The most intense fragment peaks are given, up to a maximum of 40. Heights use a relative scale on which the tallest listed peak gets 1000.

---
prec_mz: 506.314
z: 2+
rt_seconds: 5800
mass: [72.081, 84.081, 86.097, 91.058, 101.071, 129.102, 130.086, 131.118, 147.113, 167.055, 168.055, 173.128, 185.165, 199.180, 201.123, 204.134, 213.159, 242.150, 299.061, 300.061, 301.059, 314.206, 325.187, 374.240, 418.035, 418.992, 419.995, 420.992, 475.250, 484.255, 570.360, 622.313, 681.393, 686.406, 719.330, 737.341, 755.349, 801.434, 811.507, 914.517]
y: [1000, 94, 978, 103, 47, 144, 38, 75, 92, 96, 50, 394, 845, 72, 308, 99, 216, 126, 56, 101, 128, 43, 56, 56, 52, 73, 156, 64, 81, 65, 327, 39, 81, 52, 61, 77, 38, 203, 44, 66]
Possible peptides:
1. TVIQAGVVPK - uncertain, 55%
Measured neutral mass: 1010.613 Da
Fragment matches: imm V (72.081), imm L/I (86.097), int. VI-CO (185.165), a2 (173.128), y6 (570.360), b2 (201.123), int. VI (213.159), y1-H2O (129.102), int. IQ (242.150), imm K-NH3 (84.081), y1 (147.113), y7-NH3 (681.393), imm Q (101.071), y8 (811.507), b3 (314.206), y1-NH3 (130.086)

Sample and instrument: Taxonomy: Arabidopsis thaliana. The sample: material: seedling nuclei; time: 10 days old; treatment: GFP immunoprecipitation; extract: anti-GFP pull-down of cross-linked nuclear extract. Protein digestion was performed with trypsin. These are HCD spectra acquired on Q Exactive.